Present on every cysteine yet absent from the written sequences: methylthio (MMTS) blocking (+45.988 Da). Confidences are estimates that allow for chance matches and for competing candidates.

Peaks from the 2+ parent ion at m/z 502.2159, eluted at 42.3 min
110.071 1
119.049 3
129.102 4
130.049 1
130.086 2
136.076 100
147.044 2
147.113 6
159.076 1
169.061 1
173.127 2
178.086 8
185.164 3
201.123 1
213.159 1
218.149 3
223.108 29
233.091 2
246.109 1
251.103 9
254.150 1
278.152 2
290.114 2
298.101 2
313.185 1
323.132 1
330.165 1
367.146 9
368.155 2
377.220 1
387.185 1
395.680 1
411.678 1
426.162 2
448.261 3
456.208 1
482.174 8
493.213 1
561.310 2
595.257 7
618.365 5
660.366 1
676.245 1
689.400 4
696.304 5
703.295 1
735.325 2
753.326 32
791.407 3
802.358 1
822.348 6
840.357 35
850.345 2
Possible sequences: {"YSGTLDCAK": 0.99}
Modified residues: only the fixed ones
Chemical formula: C41H66N10O15S2
Precursor mass error: +2.2 ppm
Bond coverage: 8 of 8
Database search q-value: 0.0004
Taxon: Rattus norvegicus
Neutral mass: 1002.417 Da
Annotated peaks: 147.113 is y1, 218.149 is y2, 367.146 is y3, 482.174 is y4, 595.257 is y5, 696.304 is y6, 753.326 is y7, 840.357 is y8, 251.103 is b2, 129.102 is y1-H2O, 130.086 is y1-NH3, 201.123 is y2-NH3, 822.348 is y8-H2O, 411.678 is y8-H2O++, 233.091 is b2-H2O, 290.114 is b3-H2O, 223.108 is a2, 493.213 is prec-H2O++, 159.076 is int GT, 246.109 is int SGT, 330.165 is int TLD, 387.185 is int GTLD, 136.076 is immonium Y

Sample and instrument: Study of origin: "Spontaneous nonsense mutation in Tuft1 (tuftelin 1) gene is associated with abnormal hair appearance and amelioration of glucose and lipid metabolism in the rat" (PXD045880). The sample analysed here came from Rattus norvegicus. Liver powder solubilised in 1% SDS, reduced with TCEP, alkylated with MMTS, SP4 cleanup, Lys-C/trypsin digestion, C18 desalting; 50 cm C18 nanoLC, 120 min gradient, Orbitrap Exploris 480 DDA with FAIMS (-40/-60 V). The sample: strain: BXH6 recombinant inbred; material: liver; genotype: wild type. The peptides come from proteins digested with trypsin. Tandem mass spectra were obtained on Orbitrap Exploris 480 by means of HCD fragmentation.